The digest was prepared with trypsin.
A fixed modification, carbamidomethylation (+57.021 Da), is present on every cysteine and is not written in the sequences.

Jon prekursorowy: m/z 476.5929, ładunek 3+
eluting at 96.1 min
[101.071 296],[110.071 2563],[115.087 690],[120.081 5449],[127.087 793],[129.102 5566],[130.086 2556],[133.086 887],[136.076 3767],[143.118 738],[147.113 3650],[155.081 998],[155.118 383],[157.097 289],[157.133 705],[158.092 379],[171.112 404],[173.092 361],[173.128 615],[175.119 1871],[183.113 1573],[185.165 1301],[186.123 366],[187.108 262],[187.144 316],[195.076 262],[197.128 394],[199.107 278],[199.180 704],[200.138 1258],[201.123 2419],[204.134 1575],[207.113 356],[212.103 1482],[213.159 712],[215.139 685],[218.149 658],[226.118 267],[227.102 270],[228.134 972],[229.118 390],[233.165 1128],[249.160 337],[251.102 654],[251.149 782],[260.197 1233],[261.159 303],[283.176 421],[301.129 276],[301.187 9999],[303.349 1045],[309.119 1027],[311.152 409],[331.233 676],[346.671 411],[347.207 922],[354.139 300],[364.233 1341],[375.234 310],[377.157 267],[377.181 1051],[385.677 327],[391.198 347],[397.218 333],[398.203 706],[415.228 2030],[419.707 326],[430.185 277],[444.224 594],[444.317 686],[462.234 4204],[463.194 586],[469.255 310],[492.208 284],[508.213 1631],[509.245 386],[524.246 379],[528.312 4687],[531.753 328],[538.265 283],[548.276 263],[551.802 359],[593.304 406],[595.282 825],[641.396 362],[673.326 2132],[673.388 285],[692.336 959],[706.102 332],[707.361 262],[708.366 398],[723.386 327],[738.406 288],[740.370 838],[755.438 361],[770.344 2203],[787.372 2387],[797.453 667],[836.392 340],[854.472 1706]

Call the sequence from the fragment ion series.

Precursor m/z 476.5929 at 3+ works out to 1426.757 Da neutral mass.

y ions: C-terminus first, starting mass water plus a proton (19.018):
y1 147.113: +128.095 = K
y2 204.134: +57.021 = G
y3 301.187: +97.053 = P
y4 415.228: +114.041 = N
y5 528.312: +113.084 = L/I
y6 641.396: +113.084 = L/I
y7 755.438: +114.042 = N
How far from the last y ion to MH+? 672.33 = residues left unassigned

b ladder, starting at 1.007 for a proton, read from the N-terminus:
b2 200.138: +199.131 = possibly A + K (order not shown)
b3 347.207: +147.069 = F
b4 462.234: +115.027 = D
b6 673.326: +211.092 = possibly N + P (order not shown)
b7 787.372: +114.046 = N

What the steps support is (199.131 Da)FD(211.092 Da)NLLNPGK; they leave the rest open. L stands for leucine or isoleucine, which have the same mass.

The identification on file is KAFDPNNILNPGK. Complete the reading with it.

199.131 Da is KA, whose residues add up to 199.132.
211.092 Da is PN, whose residues add up to 211.096.
The peptide's calculated mass is 1426.757 Da.

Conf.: 99%
Fragment ions: 120.08 F immonium, 127.09 internal PG-CO, 129.10 y1-H2O, 130.09 y1-NH3, 147.11 y1, 155.08 internal PG, 183.11 b2-NH3, 186.12 y2-H2O, 187.11 y2-NH3, 200.14 b2, 204.13 y2, 212.10 internal PN, 228.13 internal NI, 283.18 y3-H2O, 301.19 y3, 347.21 b3, 385.68 b7-NH3++, 397.22 y4-H2O, 398.20 y4-NH3, 415.23 y4, 444.22 b4-H2O, 462.23 b4, 528.31 y5, 641.40 y6, 673.33 b6, 738.41 y7-NH3, 755.44 y7, 770.34 b7-NH3, 787.37 b7